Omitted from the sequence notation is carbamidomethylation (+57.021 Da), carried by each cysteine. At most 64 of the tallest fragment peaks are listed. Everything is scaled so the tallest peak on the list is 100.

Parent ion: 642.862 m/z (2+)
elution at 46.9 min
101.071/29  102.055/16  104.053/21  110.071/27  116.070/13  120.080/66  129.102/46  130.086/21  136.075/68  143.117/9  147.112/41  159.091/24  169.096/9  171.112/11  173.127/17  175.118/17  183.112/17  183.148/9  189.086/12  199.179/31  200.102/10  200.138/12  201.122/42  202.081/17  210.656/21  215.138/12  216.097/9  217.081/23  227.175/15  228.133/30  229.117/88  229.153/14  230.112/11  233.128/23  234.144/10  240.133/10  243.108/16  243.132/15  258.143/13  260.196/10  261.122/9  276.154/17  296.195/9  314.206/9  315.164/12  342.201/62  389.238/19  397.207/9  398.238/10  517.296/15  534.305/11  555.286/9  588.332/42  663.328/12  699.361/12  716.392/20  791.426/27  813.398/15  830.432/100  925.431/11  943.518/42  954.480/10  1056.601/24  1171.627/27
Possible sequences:
1. IDLLNQAQLEK | 99%
Elemental formula: C56H97N15O19; Monoisotopic mass: 1283.7085 Da; Explained intensity: 57%; Backbone bonds with an ion: 10 of 10; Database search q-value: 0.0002; Order taken from the database: none
Fragment ions: 830.432 y7, 229.117 b2, 342.201 b3, 129.102 y1-H2O, 201.122 a2, 588.332 y5, 943.518 y8, 147.112 y1, 199.179 internal LL-CO, 228.133 internal LN, 101.071 Q immonium, 1171.627 y10, 1056.601 y9, 130.086 y1-NH3, 716.392 y6, 389.238 y3, 276.154 y2, 243.108 internal NQ, 102.055 E immonium, 517.296 y4, 243.132 internal LE, 227.175 internal LL, 258.143 y2-H2O, 699.361 y6-NH3, 215.138 internal LE-CO, 200.138 internal LN-CO, 200.102 internal QA, 314.206 a3

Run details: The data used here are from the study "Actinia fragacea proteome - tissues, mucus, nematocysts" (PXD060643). The sample was prepared from Actinia fragacea. Experimental condition: extract: SDT buffer protein extract, trypsin digest. Digestion: trypsin. The spectra were recorded on Q Exactive HF.